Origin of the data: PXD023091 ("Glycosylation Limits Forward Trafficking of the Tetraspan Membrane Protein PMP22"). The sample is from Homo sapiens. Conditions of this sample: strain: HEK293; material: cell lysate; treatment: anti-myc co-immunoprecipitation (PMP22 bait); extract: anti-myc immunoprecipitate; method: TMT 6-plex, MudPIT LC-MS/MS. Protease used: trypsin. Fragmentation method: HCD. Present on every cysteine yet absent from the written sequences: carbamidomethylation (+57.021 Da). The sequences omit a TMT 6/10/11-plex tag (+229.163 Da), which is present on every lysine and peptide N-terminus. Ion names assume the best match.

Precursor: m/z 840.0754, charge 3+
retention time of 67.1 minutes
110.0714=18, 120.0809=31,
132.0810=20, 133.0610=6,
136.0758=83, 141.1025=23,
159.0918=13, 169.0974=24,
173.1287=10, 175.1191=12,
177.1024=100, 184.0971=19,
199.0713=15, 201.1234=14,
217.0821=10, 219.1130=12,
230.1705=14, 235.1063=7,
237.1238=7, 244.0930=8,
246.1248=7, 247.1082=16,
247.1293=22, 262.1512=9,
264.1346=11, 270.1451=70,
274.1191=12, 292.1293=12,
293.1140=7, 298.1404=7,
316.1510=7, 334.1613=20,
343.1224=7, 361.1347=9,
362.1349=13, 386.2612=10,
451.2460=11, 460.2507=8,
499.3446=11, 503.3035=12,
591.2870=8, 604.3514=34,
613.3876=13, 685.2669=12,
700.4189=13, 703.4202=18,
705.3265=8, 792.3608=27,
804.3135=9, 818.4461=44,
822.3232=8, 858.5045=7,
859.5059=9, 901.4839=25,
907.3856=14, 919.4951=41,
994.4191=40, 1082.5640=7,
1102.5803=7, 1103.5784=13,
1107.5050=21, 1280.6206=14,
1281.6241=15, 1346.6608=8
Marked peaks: y1 at 175.1191 | y2 at 262.1512 | y5 at 591.2870 | y6 at 705.3265 | y7 at 792.3608 | y8 at 907.3856 | y9 at 994.4191 | y10 at 1107.5050 | b3 at 503.3035 | b4 at 604.3514 | b5 at 703.4202 | b6 at 818.4461 | b7 at 919.4951 | b8 at 1082.5640 | b7-H2O at 901.4839 | b10-H2O at 1280.6206 | internal-TVD-H2O at 298.1404 | internal-TVD at 316.1510 | imm. Y at 136.0758 | cleaved tag at 230.1705 | b10-H2O M+1 at 1281.6241
ID: TTATVDTYESLLSDSNSNQSR
P(correct): 0.99
Modified residues: only the fixed ones | Chemical formula: C100[13C]4H169N28[15N]O43 | Theoretical neutral mass: 2517.2034 Da | Error: +0.4 ppm | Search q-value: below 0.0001 | Protein: DENN domain-containing protein 4C (DENND4C, Q5VZ89) | Position in protein: 1149-1169 | Protein's organism: Homo sapiens | Neutral mass: 2517.204 Da | Residues the ladder does not order: T1-A3, E9-L11, S17-Q19